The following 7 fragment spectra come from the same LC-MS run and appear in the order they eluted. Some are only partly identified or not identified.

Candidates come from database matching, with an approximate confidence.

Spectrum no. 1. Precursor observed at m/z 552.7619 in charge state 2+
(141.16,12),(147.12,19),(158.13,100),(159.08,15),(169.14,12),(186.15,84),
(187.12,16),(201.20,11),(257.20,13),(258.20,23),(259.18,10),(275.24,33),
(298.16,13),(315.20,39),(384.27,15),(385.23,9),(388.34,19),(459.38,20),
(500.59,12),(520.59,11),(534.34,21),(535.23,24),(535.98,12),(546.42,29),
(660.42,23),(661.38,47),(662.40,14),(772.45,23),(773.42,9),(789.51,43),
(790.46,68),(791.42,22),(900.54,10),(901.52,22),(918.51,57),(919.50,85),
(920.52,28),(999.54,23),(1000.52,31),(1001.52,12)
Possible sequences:
* NAEEN[Deamidated]SAIQK (confidence 95%)
Modified residues: deamidation on N5
Mass error: -0.2 ppm
Backbone bonds with an ion: 8 of 9
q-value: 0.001
Peak identities:
m/z 147.12: y(1)
m/z 275.24: y(2)
m/z 388.34: y(3)
m/z 459.38: y(4)
m/z 546.42: y(5)
m/z 661.38: y(6)
m/z 790.46: y(7)
m/z 919.50: y(8)
m/z 186.15: b(2)
m/z 315.20: b(3)
m/z 257.20: y(2)-H2O
m/z 258.20: y(2)-NH3
m/z 772.45: y(7)-H2O
m/z 901.52: y(8)-H2O
m/z 169.14: b(2)-NH3
m/z 298.16: b(3)-NH3
m/z 158.13: a(2)
m/z 662.40: y(6)+i
m/z 791.42: y(7)+i
m/z 920.52: y(8)+i

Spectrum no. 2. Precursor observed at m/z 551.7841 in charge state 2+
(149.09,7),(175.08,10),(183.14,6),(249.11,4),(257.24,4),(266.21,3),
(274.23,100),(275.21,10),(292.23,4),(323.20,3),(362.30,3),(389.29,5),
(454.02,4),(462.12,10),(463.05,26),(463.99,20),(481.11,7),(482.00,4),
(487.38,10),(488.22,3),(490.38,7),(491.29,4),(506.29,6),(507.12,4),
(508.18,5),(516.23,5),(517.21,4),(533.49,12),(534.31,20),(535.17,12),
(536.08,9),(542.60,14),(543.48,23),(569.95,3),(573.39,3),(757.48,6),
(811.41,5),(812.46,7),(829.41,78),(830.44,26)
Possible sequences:
* QHIEAIDVR and a sodium ion in place of a proton (+21.982 Da), position not fixed by the fragments (confidence 90%)
Peak identities:
m/z 175.08: y(1)
m/z 274.23: y(2)
m/z 389.29: y(3)
m/z 266.21: b(2)
m/z 829.41: b(7)
m/z 249.11: b(2)-NH3
m/z 362.30: b(3)-NH3
m/z 811.41: b(7)-H2O
m/z 812.46: b(7)-NH3
m/z 542.60: prec-H2O(2+)
m/z 830.44: b(7)+i

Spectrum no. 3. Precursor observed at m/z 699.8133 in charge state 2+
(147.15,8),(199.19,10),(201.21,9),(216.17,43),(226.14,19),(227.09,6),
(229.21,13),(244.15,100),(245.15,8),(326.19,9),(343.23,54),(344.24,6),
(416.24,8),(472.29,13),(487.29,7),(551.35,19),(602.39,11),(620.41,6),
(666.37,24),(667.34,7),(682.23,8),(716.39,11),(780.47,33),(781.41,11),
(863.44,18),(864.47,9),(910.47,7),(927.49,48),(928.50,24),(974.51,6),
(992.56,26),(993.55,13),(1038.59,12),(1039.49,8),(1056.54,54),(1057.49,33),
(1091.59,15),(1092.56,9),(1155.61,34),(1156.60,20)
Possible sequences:
* NEVEFNN[Deamidated]GM[Oxidation]TVK (confidence 98%)
Modified residues: deamidation on N7 and oxidation on M9
Mass error: -0.9 ppm
Backbone bonds with an ion: 7 of 11
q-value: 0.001
Peak identities:
m/z 147.15: y(1)
m/z 551.35: y(5)
m/z 666.37: y(6)
m/z 780.47: y(7)
m/z 927.49: y(8)
m/z 1056.54: y(9)
m/z 1155.61: y(10)
m/z 244.15: b(2)
m/z 343.23: b(3)
m/z 472.29: b(4)
m/z 229.21: y(2)-NH3
m/z 910.47: y(8)-NH3
m/z 1038.59: y(9)-H2O
m/z 226.14: b(2)-H2O
m/z 326.19: b(3)-NH3
m/z 602.39: b(5)-NH3
m/z 716.39: b(6)-NH3
m/z 216.17: a(2)
m/z 667.34: y(6)+i
m/z 781.41: y(7)+i
m/z 928.50: y(8)+i
m/z 1057.49: y(9)+i
m/z 1156.60: y(10)+i

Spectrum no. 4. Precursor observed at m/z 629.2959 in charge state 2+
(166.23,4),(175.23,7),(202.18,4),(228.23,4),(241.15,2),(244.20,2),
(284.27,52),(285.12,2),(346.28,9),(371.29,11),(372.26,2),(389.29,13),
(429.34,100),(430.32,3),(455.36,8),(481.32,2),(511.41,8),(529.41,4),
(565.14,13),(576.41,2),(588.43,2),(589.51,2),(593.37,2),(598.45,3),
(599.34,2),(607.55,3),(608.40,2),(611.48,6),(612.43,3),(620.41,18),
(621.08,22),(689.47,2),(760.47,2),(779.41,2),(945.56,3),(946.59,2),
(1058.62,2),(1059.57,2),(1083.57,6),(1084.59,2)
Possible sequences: no confident match

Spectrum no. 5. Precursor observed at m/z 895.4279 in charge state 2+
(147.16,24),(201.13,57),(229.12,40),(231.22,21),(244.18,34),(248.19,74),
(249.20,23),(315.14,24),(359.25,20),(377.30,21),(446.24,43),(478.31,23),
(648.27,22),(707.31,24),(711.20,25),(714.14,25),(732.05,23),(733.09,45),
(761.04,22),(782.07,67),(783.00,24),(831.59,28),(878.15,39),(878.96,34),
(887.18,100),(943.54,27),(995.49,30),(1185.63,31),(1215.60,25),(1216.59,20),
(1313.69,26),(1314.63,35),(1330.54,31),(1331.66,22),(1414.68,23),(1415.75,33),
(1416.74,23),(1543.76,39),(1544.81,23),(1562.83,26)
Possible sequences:
* EVFTEQADLSGITETK with a sodium ion in place of a proton (+21.982 Da) (unlocalised) (confidence 90%)
Peak identities:
m/z 147.16: y(1)
m/z 248.19: y(2)
m/z 377.30: y(3)
m/z 478.31: y(4)
m/z 648.27: y(6)
m/z 1313.69: y(12)
m/z 1414.68: y(13)
m/z 229.12: b(2)
m/z 231.22: y(2)-NH3
m/z 201.13: a(2)

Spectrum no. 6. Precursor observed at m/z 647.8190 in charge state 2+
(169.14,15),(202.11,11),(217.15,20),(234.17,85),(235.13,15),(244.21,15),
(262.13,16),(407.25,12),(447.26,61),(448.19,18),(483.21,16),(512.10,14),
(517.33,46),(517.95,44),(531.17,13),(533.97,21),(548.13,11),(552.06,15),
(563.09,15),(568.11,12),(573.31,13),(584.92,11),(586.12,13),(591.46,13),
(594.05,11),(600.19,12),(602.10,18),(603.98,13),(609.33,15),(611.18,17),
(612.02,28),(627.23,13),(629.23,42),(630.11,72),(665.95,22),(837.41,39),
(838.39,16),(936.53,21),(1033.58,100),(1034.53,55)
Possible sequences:
* NFPVDLSDYPK (confidence 99%)
Modified residues: none
Mass error: -0.5 ppm
Backbone bonds with an ion: 7 of 10
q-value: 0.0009
Peak identities:
m/z 244.21: y(2)
m/z 407.25: y(3)
m/z 609.33: y(5)
m/z 837.41: y(7)
m/z 936.53: y(8)
m/z 1033.58: y(9)
m/z 517.33: y(9)(2+)
m/z 262.13: b(2)
m/z 573.31: b(5)
m/z 234.17: a(2)
m/z 838.39: y(7)+i
m/z 1034.53: y(9)+i

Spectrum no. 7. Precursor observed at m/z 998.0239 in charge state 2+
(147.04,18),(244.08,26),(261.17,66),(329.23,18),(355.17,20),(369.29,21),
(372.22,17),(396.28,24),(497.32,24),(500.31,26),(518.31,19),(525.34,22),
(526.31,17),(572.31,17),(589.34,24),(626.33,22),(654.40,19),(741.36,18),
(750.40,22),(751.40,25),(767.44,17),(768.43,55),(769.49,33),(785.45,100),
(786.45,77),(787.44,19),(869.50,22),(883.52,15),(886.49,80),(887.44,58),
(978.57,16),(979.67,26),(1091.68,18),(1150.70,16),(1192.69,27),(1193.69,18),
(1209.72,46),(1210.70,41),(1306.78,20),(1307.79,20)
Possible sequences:
* IQ[Deamidated]ASVATNPIITPVAQENQ (confidence 90%)
Modified residues: deamidation on Q2
Mass error: +0.6 ppm
Backbone bonds with an ion: 10 of 18
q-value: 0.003
Peak identities:
m/z 147.04: y(1)
m/z 261.17: y(2)
m/z 518.31: y(4)
m/z 589.34: y(5)
m/z 785.45: y(7)
m/z 886.49: y(8)
m/z 1209.72: y(11)
m/z 500.31: b(5)
m/z 883.52: b(9)
m/z 1307.79: b(13)
m/z 244.08: y(2)-NH3
m/z 372.22: y(3)-H2O
m/z 572.31: y(5)-NH3
m/z 767.44: y(7)-H2O
m/z 869.50: y(8)-NH3
m/z 1306.78: y(12)-NH3
m/z 654.40: b(7)-H2O
m/z 768.43: b(8)-H2O
m/z 978.57: b(10)-H2O
m/z 1091.68: b(11)-H2O
m/z 1192.69: b(12)-H2O or y(11)-NH3
m/z 769.49: b(8)-H2O+i
m/z 887.44: y(8)+i

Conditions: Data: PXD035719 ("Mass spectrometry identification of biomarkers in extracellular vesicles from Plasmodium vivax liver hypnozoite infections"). Plasma EVs isolated by size-exclusion chromatography, digested with PreOmics kit, analysed on EASY-nLC 1200 with Orbitrap Fusion Lumos, DDA, 90 min gradient. The sample: material: plasma extracellular vesicles. Digest: trypsin. Instrument and fragmentation method: Orbitrap Fusion Lumos, HCD. Fragment m/z values are accurate only to about 0.5.